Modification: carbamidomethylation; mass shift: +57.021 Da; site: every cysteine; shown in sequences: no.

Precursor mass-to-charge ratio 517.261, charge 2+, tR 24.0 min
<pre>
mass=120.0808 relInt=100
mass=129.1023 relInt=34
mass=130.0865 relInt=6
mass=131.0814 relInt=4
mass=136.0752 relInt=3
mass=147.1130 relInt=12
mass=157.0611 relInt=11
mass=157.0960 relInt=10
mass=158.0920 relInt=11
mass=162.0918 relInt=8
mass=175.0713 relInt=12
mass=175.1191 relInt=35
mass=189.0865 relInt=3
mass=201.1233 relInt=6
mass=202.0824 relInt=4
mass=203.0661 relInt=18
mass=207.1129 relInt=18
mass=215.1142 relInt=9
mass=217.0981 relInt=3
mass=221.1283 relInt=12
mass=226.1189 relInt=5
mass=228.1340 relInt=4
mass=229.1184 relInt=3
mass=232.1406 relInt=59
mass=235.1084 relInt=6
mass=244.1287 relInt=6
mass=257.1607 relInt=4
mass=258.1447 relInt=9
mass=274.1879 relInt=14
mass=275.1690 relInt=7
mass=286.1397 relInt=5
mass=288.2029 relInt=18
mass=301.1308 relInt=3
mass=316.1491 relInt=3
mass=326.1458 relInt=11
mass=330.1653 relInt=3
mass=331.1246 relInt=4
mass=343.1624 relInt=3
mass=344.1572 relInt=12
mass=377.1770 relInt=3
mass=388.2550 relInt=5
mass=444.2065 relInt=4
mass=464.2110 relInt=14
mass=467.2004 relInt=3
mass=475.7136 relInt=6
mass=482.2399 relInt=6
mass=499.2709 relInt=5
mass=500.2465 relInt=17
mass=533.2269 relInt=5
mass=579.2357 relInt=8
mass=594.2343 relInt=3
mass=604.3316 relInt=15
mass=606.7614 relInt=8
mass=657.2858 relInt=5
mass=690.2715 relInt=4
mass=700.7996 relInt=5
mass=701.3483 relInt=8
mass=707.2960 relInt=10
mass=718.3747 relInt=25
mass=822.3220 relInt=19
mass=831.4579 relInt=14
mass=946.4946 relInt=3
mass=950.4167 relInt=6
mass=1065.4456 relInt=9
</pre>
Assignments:
147.1130: y1+
275.1690: y2+
388.2550: y3+
604.3316: y5+
718.3747: y6+
831.4579: y7+
946.4946: y8+
203.0661: b2+
316.1491: b3+
129.1023: y1-H2O+
130.0865: y1-NH3+
257.1607: y2-H2O+
258.1447: y2-NH3+
701.3483: y6-NH3+
175.0713: a2+
Ranking:
* SDLNSEIQK: 99%
PTMs: none
Chemical formula: C42H72N12O18
Intensity explained: 25%
Species: Dicentrarchus labrax
Neutral mass: 1032.507 Da
Residues whose order the peaks leave open: S5-E6
Likely interfering peptide: FSTFDKDQDSSDR [z=3] - y1+ 175.1191, b2+ 235.1084, y3+ 377.1770, y4+ 464.2110, y5+ 579.2357, y6+ 707.2960, y7+ 822.3220, y8+ 950.4167, y9+ 1065.4456

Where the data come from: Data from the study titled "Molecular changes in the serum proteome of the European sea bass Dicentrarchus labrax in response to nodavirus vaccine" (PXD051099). organism=Dicentrarchus labrax. Experimental condition: material: blood serum. The protease here was trypsin. Spectra were acquired on Orbitrap Exploris 480.